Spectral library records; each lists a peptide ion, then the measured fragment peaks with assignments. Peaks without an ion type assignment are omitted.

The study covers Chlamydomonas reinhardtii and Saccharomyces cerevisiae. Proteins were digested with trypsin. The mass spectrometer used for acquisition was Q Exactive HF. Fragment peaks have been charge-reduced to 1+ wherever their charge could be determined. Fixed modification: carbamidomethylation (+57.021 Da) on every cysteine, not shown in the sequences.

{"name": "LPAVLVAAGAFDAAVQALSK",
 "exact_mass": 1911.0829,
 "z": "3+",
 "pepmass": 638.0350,
 "msms": {"147.114": [9, "y1"], "159.078": [9, "DA-CO internal"], "169.098": [8, "PA internal"], "187.071": [11, "DA internal"], "200.103": [17, "QA internal"], "211.145": [7, "b2"], "228.134": [12, "VQ internal"], "234.145": [48, "y2"], "235.109": [13, "FD-CO internal"], "258.110": [10, "DAA internal"], "263.103": [72, "FD internal"], "268.165": [32, "PAV internal"], "282.183": [11, "b3"], "284.195": [7, "AVL internal"], "299.171": [32, "AVQ internal"], "313.187": [13, "QAL internal"], "334.140": [26, "AFD internal"], "347.228": [26, "y3"], "370.210": [23, "AAVQ internal"], "381.250": [54, "b4"], "391.162": [13, "GAFD internal"], "418.266": [42, "y4"], "466.340": [7, "a5"], "480.318": [39, "PAVLV internal"], "494.336": [28, "b5"], "528.314": [11, "y5-H2O"], "529.299": [26, "y5-NH3"], "546.325": [54, "y5"], "551.355": [33, "PAVLVA internal"], "593.403": [47, "b6"], "645.392": [100, "y6"], "664.439": [48, "b7"], "716.430": [98, "y7"], "735.475": [39, "b8"], "787.469": [73, "y8"], "792.498": [85, "b9"], "863.537": [75, "b10"], "902.494": [86, "y9"], "1049.558": [29, "y10"], "1125.632": [18, "b12"]}}
Assignment confidence: 0.98

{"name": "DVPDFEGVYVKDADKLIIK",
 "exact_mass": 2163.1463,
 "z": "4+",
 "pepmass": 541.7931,
 "msms": {"185.092": [14, "PD-CO internal"], "187.108": [100, "a2"], "199.180": [3, "LI-CO internal"], "213.087": [24, "PD internal"], "215.103": [15, "b2"], "227.175": [2, "LI internal"], "235.108": [10, "DF-CO internal"], "249.124": [3, "FE-CO internal"], "260.197": [13, "y2"], "263.101": [4, "DF internal"], "277.118": [5, "FE internal"], "334.139": [5, "FEG internal"], "360.154": [8, "PDF internal"], "373.279": [5, "y3"], "449.164": [3, "DFEG internal"], "486.366": [4, "y4"], "489.196": [8, "PDFE internal"], "546.219": [12, "PDFEG internal"], "614.454": [6, "y5"], "645.285": [12, "PDFEGV internal"], "650.696": [3, "y17+++"], "731.435": [5, "y13++"], "731.942": [5, "y13++ isotope"], "800.518": [7, "y7"], "897.538": [3, "y8-H2O"], "915.549": [18, "y8"], "1043.644": [20, "y9"], "1142.705": [6, "y10"], "1305.775": [15, "y11"], "1590.905": [10, "y14"], "1737.980": [12, "y15"], "1853.005": [16, "y16"]}}
Assignment confidence: 0.99

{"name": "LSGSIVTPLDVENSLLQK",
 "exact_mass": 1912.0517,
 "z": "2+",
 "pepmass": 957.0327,
 "msms": {"147.113": [6, "y1"], "173.129": [8, "a2"], "201.124": [17, "b2"], "240.134": [12, "b3-H2O"], "258.144": [11, "b3"], "317.182": [7, "a4"], "326.170": [6, "PLD internal"], "327.166": [43, "b4-H2O"], "345.177": [25, "b4"], "388.255": [7, "y3"], "430.266": [16, "a5"], "440.251": [16, "b5-H2O"], "458.260": [12, "b5"], "539.324": [10, "b6-H2O"], "554.279": [7, "PLDVE internal"], "588.374": [6, "y5"], "668.328": [7, "PLDVEN internal"], "702.415": [9, "y6"], "831.457": [11, "y7"], "930.530": [11, "y8"], "1045.554": [12, "y9"], "1238.670": [7, "y11-NH3"], "1255.689": [100, "y11"], "1356.738": [56, "y12"], "1455.808": [31, "y13"]}}
Assignment confidence: 0.99